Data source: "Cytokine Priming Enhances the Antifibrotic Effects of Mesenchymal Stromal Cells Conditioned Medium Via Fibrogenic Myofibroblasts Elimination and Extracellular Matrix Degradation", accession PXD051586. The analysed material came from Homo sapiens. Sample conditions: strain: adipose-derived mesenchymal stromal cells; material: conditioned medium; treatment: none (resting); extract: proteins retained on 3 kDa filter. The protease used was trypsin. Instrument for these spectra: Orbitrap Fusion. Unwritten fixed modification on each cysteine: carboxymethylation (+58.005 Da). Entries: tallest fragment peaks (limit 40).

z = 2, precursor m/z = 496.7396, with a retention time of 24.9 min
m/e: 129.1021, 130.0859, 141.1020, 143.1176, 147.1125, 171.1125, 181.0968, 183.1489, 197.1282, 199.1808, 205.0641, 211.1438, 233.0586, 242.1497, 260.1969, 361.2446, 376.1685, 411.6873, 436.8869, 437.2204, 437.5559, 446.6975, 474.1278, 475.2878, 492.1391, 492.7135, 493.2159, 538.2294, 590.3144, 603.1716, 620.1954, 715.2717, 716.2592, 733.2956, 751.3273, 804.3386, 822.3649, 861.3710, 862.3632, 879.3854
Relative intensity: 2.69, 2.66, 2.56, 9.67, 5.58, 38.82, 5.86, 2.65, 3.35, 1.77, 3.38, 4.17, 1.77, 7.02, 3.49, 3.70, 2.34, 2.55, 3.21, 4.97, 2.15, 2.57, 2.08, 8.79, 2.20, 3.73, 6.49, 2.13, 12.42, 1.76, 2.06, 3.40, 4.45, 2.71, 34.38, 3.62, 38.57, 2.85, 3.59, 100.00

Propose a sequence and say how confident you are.
LGACN(+0.98)NTLK 0.98

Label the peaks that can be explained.
mz,ion
129.1021,y1-H2O
130.0859,y1-NH3
143.1176,a2
147.1125,y1
171.1125,b2
205.0641,internal-AC-CO
233.0586,internal-AC
242.1497,b3
260.1969,y2
361.2446,y3
376.1685,y6^2
411.6873,y7^2
475.2878,y4
492.1391,internal-CN(+0.98)NT
590.3144,y5
715.2717,b7-H2O
716.2592,b7-NH3
751.3273,y6
822.3649,y7
861.3710,y8-H2O
862.3632,y8-NH3
879.3854,y8

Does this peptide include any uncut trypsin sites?
Zero.

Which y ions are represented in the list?
y1, y2, y3, y4, y5, y6, y7 and y8.

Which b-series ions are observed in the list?
b2 and b3.